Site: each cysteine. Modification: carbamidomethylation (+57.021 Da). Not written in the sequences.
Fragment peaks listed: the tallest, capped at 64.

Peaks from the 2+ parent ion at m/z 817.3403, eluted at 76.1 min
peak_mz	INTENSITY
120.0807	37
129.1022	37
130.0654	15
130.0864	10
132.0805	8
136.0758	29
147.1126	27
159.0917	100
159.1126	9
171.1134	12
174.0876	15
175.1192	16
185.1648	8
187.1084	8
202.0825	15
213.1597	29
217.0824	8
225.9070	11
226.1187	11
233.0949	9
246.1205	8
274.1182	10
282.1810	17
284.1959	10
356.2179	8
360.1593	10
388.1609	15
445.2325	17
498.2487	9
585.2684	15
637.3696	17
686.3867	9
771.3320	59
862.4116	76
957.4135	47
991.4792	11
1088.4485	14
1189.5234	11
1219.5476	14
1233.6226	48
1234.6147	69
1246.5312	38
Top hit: NSWGTMWGESGYMK (prob. 99%)
PTMs: none | Formula: C72H100N18O22S2 | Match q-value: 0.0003 | Neutral mass: 1632.666 Da
Peak assignments: y1-H2O 129.1022; y1-NH3 130.0864; immonium Y 136.0758; y1 147.1126; immonium W 159.0917; a2 174.0876; b2 202.0825; ES internal 217.0824; TM internal 233.0949; SW internal 274.1182; b3 388.1609; y5 585.2684; y7 771.3320; y8 957.4135; y9 1088.4485; y11 1246.5312

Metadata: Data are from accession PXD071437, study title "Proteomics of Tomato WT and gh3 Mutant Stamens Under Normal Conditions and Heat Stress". In terms of species, the sample is from Solanum lycopersicum. Sample conditions: strain: Micro-Tom; material: stamens from 10 mm floral buds. The digest was prepared with trypsin. The data come from Q Exactive.